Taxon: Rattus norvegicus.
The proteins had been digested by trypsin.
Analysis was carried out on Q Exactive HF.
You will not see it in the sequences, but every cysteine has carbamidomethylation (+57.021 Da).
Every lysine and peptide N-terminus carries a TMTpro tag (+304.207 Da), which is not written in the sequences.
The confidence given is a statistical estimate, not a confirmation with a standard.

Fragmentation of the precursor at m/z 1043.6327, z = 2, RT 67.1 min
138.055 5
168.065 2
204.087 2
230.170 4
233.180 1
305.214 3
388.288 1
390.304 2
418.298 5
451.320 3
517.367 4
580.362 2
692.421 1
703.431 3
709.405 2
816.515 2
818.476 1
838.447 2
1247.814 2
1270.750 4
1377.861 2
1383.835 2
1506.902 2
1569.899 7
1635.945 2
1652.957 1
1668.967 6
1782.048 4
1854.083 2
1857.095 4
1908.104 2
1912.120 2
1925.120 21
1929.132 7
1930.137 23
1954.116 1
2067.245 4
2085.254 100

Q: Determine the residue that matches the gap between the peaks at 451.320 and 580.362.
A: The gap amounts to 129.042; the matching residue is glutamate (E) at residue mass 129.043.

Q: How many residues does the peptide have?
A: 10 amino acid residues.

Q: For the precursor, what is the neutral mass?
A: The m/z less the proton mass (1.00728), all multiplied by 2, is 2085.251 Da.

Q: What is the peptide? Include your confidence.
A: LVGEIKEEEK
Conf.: 0.99
Could also be: none found

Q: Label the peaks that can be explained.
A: y1 451.32; y2 580.36; y3 709.41; y4 838.45; y5 1270.75; y6 1383.84; y6^2+ 692.42; y8 1569.90; y9 1668.97; b1 418.30; b2 517.37; b4 703.43; b5 816.52; b7 1377.86; b8 1506.90; b9 1635.95; b9^2+ 818.48; a1 390.30; whole tag 305.21

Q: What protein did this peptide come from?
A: Protein SGT1 homolog (Sugt1, B0BN85), residues 261 to 270.

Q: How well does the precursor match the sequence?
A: A theoretical m/z of 1043.6324 puts the error at +0.3 ppm.

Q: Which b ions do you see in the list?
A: b1, b2, b4, b5, b7, b8 and b9.

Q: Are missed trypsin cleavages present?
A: 1 found, after K6.